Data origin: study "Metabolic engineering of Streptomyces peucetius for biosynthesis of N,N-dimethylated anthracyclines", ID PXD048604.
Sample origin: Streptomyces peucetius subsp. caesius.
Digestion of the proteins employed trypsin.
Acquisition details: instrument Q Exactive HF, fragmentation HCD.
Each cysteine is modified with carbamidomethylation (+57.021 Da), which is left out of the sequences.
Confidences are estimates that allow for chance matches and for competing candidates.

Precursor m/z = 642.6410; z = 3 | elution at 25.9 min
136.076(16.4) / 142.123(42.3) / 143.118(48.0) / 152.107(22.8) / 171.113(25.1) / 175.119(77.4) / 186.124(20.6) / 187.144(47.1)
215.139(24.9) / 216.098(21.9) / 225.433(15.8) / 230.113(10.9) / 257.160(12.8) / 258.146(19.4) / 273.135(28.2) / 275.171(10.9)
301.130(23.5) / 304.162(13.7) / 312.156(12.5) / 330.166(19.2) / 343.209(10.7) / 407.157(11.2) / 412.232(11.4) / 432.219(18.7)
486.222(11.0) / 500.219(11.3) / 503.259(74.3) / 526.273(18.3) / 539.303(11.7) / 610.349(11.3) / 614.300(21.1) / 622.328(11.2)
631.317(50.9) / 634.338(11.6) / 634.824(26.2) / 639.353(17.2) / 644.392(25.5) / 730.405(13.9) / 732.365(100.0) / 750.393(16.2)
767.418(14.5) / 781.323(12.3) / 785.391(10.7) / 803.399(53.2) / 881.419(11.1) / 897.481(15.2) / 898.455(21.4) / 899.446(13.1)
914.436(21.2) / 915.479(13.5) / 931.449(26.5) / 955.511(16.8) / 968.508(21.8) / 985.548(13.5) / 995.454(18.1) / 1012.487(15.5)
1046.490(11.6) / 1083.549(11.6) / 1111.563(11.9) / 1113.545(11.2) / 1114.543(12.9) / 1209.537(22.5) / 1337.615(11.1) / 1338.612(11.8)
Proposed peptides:
  LTDMKQYDQATQAQER	0.99
Error: +3.3 ppm | Share of listed intensity explained: 46% | Bonds covered: 13 of 15
Fragment ions:
732.37,y6
175.12,y1
503.26,y4
803.40,y7
631.32,y5
187.14,a2
215.14,b2
1209.54,y10
914.44,y8-NH3
330.17,b3
432.22,y3
995.45,b8
136.08,imm Y
304.16,y2
257.16,KQ internal
312.16,b3-H2O
1338.61,y11 iso1
1046.49,y9
407.16,QYD internal
1337.62,y11
230.11,TQ internal
785.39,y7-H2O
Likely interfering peptide: GLTNMQLNHQK, charge 2, m/z 642.33; its peaks: b2 171.11, y2 275.17, y3 412.23, y4 526.27, y6 767.42, y7 898.46, y9 1113.55